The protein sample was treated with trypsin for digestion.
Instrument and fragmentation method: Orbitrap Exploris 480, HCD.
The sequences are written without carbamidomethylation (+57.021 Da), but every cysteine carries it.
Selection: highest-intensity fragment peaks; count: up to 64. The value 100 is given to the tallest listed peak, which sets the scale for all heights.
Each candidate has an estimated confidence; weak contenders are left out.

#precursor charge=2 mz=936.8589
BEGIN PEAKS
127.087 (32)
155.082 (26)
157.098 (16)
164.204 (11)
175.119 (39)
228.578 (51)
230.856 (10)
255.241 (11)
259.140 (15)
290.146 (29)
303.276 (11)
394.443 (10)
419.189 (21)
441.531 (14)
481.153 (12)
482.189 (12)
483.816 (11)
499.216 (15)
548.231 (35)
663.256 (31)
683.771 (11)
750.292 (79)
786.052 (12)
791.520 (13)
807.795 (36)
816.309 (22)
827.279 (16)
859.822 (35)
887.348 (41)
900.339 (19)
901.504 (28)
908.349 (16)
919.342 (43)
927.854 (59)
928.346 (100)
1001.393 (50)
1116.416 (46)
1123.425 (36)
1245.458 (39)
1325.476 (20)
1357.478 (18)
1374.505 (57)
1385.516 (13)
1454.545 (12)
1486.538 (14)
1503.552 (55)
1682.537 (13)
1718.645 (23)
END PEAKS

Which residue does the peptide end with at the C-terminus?
Arginine (R).

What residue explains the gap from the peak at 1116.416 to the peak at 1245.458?
gap=129.042; residue=glutamate (E); residue mass=129.043

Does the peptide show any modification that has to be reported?
The answer is no.

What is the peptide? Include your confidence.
{"GPSQEEEDNHSDEEDR": "secure, 99%"}

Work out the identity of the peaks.
a2 at 127.087, b2 at 155.082, y1 at 175.119, y2 at 290.146, y3 at 419.189, b5-NH3 at 482.189, b5 at 499.216, y4 at 548.231, y5 at 663.256, y6 at 750.292, y13-NH3 2+ at 807.795, y13 2+ at 816.309, y14 2+ at 859.822, y7 at 887.348, y15 2+ at 908.349, p-H2O 2+ at 927.854, p-NH3 2+ at 928.346, y8 at 1001.393, y9 at 1116.416, b10 at 1123.425, y10 at 1245.458, b12 at 1325.476, y11-NH3 at 1357.478, y11 at 1374.505, b13 at 1454.545, y12-NH3 at 1486.538, y12 at 1503.552, y14 at 1718.645

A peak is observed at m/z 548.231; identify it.
The ion y4 gives the peak at m/z 548.231; it corresponds to the last 4 residues (EEDR), charge 1+.

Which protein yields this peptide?
Zinc finger CCCH domain-containing protein 18 (ZC3H18, Q86VM9), residues 57 to 72.